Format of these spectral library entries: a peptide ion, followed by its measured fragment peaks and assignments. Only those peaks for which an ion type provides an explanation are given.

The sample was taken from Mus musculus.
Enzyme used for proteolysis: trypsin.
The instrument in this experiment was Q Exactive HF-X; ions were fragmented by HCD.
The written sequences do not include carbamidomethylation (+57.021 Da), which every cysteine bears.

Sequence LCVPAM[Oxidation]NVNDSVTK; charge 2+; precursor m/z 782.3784
129.102  14 "y1-H2O"
130.086  8 "y1-NH3"
147.113  17 "y1"
246.127  8 "a2"
248.160  6 "y2"
274.122  100 "b2"
316.132  3 "internal PAM[Oxidation]"
373.189  21 "b3"
434.262  6 "y4"
587.778  4 "y11-NH3++"
596.288  63 "y11++"
645.821  20 "y12++"
663.330  9 "y6"
762.388  5 "y7"
773.377  9 "precursor-H2O++"
876.431  11 "y8"
1094.508  6 "y10"
1127.569  25 "y11-CH4SO"
1173.548  6 "y11-H2O"
1191.568  84 "y11"
1290.621  11 "y12"
Confidence: 99%

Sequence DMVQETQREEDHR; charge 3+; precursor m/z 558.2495
101.071  9 "Imm-Q"
102.055  15 "Imm-E"
110.072  33 "Imm-H"
175.119  45 "y1"
219.080  72 "a2"
247.075  53 "b2"
312.178  100 "y2"
535.749  10 "y8++"
600.271  24 "y9++"
655.294  9 "y10-H2O++"
655.789  22 "y10-NH3++"
664.305  69 "y10++"
713.839  69 "y11++"
Confidence: 99%

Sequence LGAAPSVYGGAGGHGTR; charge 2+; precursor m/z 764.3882
101.072  4 "internal GA-CO"
110.072  11 "Imm-H"
129.068  3 "internal GA"
157.098  3 "internal PS-CO"
167.082  5 "internal PS-H2O"
171.114  16 "b2"
175.119  7 "y1"
185.092  8 "internal PS"
200.104  10 "internal GAA"
242.150  63 "b3"
266.150  13 "internal PSV-H2O"
284.160  12 "internal PSV"
285.193  30 "a4"
313.187  21 "b4"
333.188  8 "y3"
447.228  4 "internal PSVY"
466.719  3 "y10++"
479.262  4 "b6-H2O"
516.258  5 "y11++"
559.772  4 "y12++"
578.335  8 "b7-H2O"
584.289  12 "y6"
599.294  7 "y13-H2O++"
608.299  91 "y13++"
643.816  12 "y14++"
655.325  6 "y7"
707.844  3 "y16++"
712.342  12 "y8"
755.375  9 "precursor-H2O++"
755.886  5 "precursor-NH3++"
769.373  60 "y9"
932.434  80 "y10"
1031.494  11 "y11"
1118.544  15 "y12"
1215.588  100 "y13"
Confidence: 99%

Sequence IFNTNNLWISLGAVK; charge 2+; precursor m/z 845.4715
120.081  100 "Imm-F"
129.103  20 "y1-H2O"
130.086  10 "y1-NH3"
147.113  24 "y1"
159.092  9 "Imm-W"
201.124  5 "internal IS"
216.098  24 "internal NT"
233.166  86 "a2"
246.181  18 "y2"
258.145  5 "internal SLG"
261.160  47 "b2"
262.119  15 "internal FN"
317.219  10 "y3"
329.183  6 "internal SLGA"
330.140  6 "internal NTN"
363.166  5 "internal FNT"
374.241  41 "y4"
375.202  15 "b3"
476.257  6 "b4"
487.324  16 "y5"
574.357  81 "y6"
687.311  15 "b6-NH3"
687.442  54 "y7"
704.342  8 "b6"
706.386  5 "y13-H2O++"
706.888  7 "y13-NH3++"
780.419  8 "y14-NH3++"
800.400  10 "b7-NH3"
836.960  5 "precursor-NH3++"
873.523  85 "y8"
1003.502  6 "b8"
1214.693  26 "y11"
1315.744  22 "y12"
1412.754  9 "y13-NH3"
1429.785  22 "y13"
Confidence: 99%

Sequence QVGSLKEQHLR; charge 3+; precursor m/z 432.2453
101.071  9 "a1"
102.056  8 "Imm-E"
110.072  18 "Imm-H"
117.066  8 "internal GS-CO"
129.113  6 "Imm-R"
145.061  5 "internal GS"
175.119  34 "y1"
200.140  31 "a2"
210.123  8 "b2-H2O"
211.108  10 "b2-NH3"
213.134  9 "y3++"
268.652  9 "y4-NH3++"
288.204  18 "y2"
332.680  10 "y5-H2O++"
354.177  9 "b4-H2O"
356.537  24 "y9+++"
397.222  7 "y6-NH3++"
405.733  28 "y6++"
425.264  23 "y3"
426.243  96 "precursor-H2O+++"
426.574  100 "precursor-NH3+++"
462.277  22 "y7++"
467.263  9 "b5-H2O"
505.793  14 "y8++"
525.298  21 "y9-H2O++"
525.791  15 "y9-NH3++"
534.302  90 "y9++"
553.321  20 "y4"
583.837  8 "y10++"
682.363  40 "y5"
810.458  14 "y6"
Confidence: 99%